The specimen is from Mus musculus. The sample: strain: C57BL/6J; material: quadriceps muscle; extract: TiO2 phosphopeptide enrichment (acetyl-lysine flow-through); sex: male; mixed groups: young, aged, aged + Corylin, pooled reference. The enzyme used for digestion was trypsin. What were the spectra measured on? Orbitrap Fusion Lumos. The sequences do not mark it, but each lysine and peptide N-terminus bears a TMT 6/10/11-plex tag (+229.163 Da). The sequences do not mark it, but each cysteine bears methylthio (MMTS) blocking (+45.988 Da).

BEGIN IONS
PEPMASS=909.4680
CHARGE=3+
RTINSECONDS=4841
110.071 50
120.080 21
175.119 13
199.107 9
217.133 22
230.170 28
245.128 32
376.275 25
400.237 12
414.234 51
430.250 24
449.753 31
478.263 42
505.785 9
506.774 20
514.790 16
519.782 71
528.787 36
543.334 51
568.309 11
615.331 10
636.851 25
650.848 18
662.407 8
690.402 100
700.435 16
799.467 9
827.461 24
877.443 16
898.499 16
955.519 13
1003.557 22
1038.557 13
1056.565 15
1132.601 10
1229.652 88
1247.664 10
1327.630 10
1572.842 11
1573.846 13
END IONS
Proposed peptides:
* EAIFHAGTPFVPESFS(ph)GLELLR [0.70]
* EAIFHAGTPFVPES(ph)FSGLELLR [0.25]
Protein: Myozenin-3 (Myoz3, Q8R4E4)
Protein's organism: Mus musculus
Annotation under the best match:
110.071	immonium H
120.080	immonium F
175.119	y(1)
199.107	internal-TP
217.133	internal-PF-CO
230.170	intact tag
245.128	internal-PF
414.234	b(5)²⁺
430.250	b(2)
449.753	b(6)²⁺
478.263	b(7)²⁺
519.782	b(8)-H2O²⁺
528.787	b(8)²⁺
543.334	b(3)
568.309	b(9)-H2O²⁺
615.331	y(11)-H3PO4²⁺
650.848	b(10)²⁺
662.407	a(4)
690.402	b(4)
700.435	y(6)
799.467	a(5)
827.461	b(5)
898.499	b(6)
955.519	b(7)
1003.557	y(9)-H3PO4
1038.557	b(8)-H2O
1056.565	b(8)
1132.601	y(10)-H3PO4
1229.652	y(11)-H3PO4
1327.630	y(11)
1572.842	y(14)-H3PO4
1573.846	y(14)-H3PO4 M+1